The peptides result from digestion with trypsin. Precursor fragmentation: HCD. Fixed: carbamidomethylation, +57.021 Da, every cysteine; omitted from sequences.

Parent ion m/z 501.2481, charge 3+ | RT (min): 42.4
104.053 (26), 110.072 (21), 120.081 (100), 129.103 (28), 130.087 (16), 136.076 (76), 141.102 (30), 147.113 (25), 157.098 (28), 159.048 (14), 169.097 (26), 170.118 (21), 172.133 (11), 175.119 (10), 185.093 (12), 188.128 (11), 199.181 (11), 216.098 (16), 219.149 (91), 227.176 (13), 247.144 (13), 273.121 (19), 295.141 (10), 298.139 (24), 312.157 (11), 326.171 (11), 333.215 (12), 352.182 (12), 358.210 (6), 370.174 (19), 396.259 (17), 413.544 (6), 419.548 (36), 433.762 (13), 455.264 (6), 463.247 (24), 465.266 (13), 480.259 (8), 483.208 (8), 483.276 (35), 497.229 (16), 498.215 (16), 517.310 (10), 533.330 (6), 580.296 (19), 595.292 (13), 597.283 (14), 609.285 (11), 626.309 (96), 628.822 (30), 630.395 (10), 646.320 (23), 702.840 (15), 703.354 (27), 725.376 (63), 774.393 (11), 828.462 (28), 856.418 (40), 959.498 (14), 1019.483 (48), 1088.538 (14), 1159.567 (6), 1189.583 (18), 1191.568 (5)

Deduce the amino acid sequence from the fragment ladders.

Precursor m/z 501.2481 at 3+ works out to 1500.722 Da neutral mass.

y ions read from the C-terminal end; the starting point is water plus a proton (19.018):
y1 147.113: +128.095 = K
y3 463.247: +316.134 = a gap that could be C(+57.02) + R
y4 626.309: +163.062 = Y
y5 725.376: +99.067 = V
y6 856.418: +131.042 = M
y7 1019.483: +163.065 = Y
y9 1189.583: +170.100 = a gap that could be A + V, or G + L/I
From the last y ion to the intact peptide (MH+): 312.15 = a gap of unknown composition

b fragments, read from the N-terminus, starting with one proton (1.007):
b2 185.093: +184.086 = a gap that could be P + S
b4 370.174: +185.081 = a gap that could be A + N, or G + Q
b6 646.320: +276.146 = a gap that could be L/I + Y

Given the precursor mass, the b ion at 185.093 and the y ion at 1189.583 break bonds that are 128.06 apart: Q
Given the precursor mass, the b ion at 370.174 and the y ion at 1189.583 break bonds that are 57.02 apart: G
Given the precursor mass, the b ion at 370.174 and the y ion at 1019.483 break bonds that are 113.08 apart: L/I

Reading, N- to C-terminus: <gap 184.086>QGLYMVY<gap 316.134>K (unresolved stretches are given as masses). L stands for leucine or isoleucine, which have the same mass.

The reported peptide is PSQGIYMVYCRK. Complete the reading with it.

184.086 Da is PS, whose residues add up to 184.085.
316.134 Da is C[Carbamidomethyl]R, whose residues add up to 316.132.
The peptide's calculated mass is 1500.722 Da.

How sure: confident
Fragment ions: y4 626.309, imm. Y 136.076, y5 725.376, y7 1019.483, y6 856.418, a2 157.098, y1-H2O 129.103, imm. M 104.053, y1 147.113, y3 463.247, b6 646.320, b4 370.174, internal-SQG 273.121, y9 1189.583, y1-NH3 130.087, y11^2+ 702.840, y9^2+ 595.292, b2 185.093, y4-NH3 609.285, b3-H2O 295.141